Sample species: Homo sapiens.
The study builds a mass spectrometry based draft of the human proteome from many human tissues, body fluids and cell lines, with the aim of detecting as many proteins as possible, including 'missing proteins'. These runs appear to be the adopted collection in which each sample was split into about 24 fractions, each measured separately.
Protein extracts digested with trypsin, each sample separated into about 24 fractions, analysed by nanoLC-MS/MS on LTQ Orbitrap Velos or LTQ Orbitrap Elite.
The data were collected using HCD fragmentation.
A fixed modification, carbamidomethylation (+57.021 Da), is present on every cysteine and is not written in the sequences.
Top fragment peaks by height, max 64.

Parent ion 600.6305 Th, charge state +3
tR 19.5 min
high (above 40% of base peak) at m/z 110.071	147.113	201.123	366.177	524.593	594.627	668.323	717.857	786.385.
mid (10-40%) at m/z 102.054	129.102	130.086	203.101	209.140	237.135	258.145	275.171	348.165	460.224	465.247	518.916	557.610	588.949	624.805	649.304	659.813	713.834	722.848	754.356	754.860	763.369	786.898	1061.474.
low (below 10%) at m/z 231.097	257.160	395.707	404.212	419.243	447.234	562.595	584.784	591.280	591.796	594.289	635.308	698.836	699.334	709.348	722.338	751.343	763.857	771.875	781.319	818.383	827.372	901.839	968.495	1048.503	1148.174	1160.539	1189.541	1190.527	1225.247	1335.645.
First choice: EVHVSTVEERTEEQK, high
PTMs: none; Chemical formula: C74H122N22O30; Monoisotopic mass: 1798.8697 Da; Mass error: -0.0 ppm; Bonds covered: 10 of 14; Source protein: A-kinase anchor protein 12 (AKAP12, Q02952); Protein positions: 418-432; Observed mass: 1798.870 Da
Peak annotations:
524.593  y13+++
717.857  y12++
594.627  precursor-H2O+++
668.323  y11++
366.177  b3+
110.071  Imm-H
786.385  y13++
147.113  y1+
201.123  a2+
129.102  y1-H2O+
348.165  b3-H2O+
237.135  int. VH
763.369  b13++
460.224  y7++
209.140  int. VH-CO
275.171  y2+
258.145  y2-NH3+
130.086  y1-NH3+
754.860  b13-NH3++
624.805  y10++
754.356  b13-H2O++
465.247  b4+
203.101  int. TE-CO
102.054  a1+
659.813  y11-NH3++
709.348  y12-NH3++
1335.645  y11+
699.334  b12++ isotope
635.308  b6-H2O+
1048.503  y8+
257.160  y2-H2O+
231.097  int. TE
404.212  y3+
818.383  b14-H2O++
698.836  b12++
395.707  y6++
447.234  b4-H2O+